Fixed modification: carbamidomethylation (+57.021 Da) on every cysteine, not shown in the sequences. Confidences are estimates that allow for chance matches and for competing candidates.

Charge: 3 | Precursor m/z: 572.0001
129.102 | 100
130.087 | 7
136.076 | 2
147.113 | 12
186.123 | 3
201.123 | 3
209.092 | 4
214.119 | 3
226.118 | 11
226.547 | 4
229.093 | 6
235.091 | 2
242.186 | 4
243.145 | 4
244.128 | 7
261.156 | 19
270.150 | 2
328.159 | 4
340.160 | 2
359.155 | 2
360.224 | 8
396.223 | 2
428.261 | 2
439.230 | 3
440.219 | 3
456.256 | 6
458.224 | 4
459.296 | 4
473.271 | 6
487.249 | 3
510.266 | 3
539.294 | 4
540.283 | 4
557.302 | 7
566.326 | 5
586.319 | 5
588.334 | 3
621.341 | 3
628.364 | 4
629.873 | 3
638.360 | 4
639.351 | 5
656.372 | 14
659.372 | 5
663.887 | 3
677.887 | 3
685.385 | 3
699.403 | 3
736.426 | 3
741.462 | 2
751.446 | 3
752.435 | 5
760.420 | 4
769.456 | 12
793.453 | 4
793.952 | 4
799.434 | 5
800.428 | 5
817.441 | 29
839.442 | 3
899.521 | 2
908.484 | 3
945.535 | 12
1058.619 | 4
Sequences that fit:
1. KNNVTVIKGTAEVVNK (99%)
PTMs: none | Molecular formula: C74H132N22O24 | Share of listed intensity explained: 85% | Cleavages seen: 14 of 15 | Protein match: Dihydrolipoyl dehydrogenase (Ferpe_0825, H9UBP8) | Residues: 103-118 | Neutral mass: 1712.978 Da
Peak labels: y1-H2O (129.102), y1-NH3 (130.087), y1 (147.113), int. KG (186.123), int. VT (201.123), int. NV (214.119), b2-NH3 (226.118), int. NN (229.093), int. IK (242.186), b2 (243.145), y2-NH3 (244.128), y2 (261.156), b5-H2O++ (270.150), int. NNV (328.159), b3-NH3 (340.160), int. GTAE (359.155), y3 (360.224), a4 (428.261), b4-NH3 (439.230), b4 (456.256), y4 (459.296), y9++ (473.271), b5-H2O (539.294), b5 (557.302), parent-NH3+++ (566.326), y5 (588.334), y12++ (629.873), b6-H2O (638.360), b6-NH3 (639.351), b6 (656.372), y6 (659.372), b13++ (677.887), y14++ (736.426), a7 (741.462), b7-H2O (751.446), b7-NH3 (752.435), y7 (760.420), b7 (769.456), y15++ (793.453), y15++ iso1 (793.952), y8-H2O (799.434), y8 (817.441), y9 (945.535), y10 (1058.619)

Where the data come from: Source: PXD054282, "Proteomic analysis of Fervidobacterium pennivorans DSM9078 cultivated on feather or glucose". Source species: Fervidobacterium pennivorans DSM 9078. Recorded for this sample: strain: DSM 9078; genome: CP003260. Proteins were digested with trypsin. The mass spectrometer used for acquisition was Orbitrap Exploris 480.